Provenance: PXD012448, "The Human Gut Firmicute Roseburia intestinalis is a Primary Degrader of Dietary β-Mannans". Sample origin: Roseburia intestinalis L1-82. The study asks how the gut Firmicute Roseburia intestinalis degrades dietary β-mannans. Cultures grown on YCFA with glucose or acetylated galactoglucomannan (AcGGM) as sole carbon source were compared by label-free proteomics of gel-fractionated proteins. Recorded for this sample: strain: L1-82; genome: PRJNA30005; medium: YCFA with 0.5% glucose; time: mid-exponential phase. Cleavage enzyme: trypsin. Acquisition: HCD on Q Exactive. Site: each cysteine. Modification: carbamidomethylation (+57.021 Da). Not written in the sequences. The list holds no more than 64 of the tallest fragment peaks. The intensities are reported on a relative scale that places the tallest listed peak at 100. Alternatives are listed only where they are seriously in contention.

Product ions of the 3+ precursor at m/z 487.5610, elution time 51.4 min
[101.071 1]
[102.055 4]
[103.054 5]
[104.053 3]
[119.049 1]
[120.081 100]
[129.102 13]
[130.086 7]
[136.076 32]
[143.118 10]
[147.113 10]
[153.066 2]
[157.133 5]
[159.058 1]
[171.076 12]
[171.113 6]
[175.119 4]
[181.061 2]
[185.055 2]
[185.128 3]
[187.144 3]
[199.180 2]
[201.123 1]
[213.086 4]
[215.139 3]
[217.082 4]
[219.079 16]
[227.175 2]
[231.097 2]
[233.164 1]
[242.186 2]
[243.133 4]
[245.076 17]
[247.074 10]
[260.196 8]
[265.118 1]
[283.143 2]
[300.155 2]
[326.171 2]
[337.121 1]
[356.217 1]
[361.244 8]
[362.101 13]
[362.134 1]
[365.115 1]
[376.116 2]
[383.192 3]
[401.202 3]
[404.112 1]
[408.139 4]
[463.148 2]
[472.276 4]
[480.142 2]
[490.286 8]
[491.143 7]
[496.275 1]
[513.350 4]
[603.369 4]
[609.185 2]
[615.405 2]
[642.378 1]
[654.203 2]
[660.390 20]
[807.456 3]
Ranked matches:
- DMDEYFGLETLK [0.99]
Mass error: +4.8 ppm
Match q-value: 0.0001
Protein: Small ribosomal subunit protein uS9 (rpsI, C7G8L2)
Position in protein: 34-45
Taxon: Roseburia intestinalis
Measured neutral mass: 1459.661 Da
Residues the ladder does not order: D1-M2
Ions assigned:
- Imm-F, 120.081
- Imm-Y, 136.076
- y6, 660.390
- int DE, 245.076
- a2, 219.079
- b3, 362.101
- y1-H2O, 129.102
- y1, 147.113
- int GL-CO, 143.118
- b2, 247.074
- y4, 490.286
- y3, 361.244
- y2, 260.196
- y1-NH3, 130.086
- b4, 491.143
- int GL, 171.113
- Imm-E, 102.055
- int DEY, 408.139
- y4-H2O, 472.276
- int DE-CO, 217.082
- y5, 603.369
- int ET-H2O, 213.086
- int LE, 243.133
- y7, 807.456
- Imm-M, 104.053
- int TL, 215.139
- int TL-CO, 187.144
- int GLET, 401.202
- int ET, 231.097
- int GLE, 300.155
- a4, 463.148
- y2-H2O, 242.186
- int MDE, 376.116
- b5, 654.203
- y6-H2O, 642.378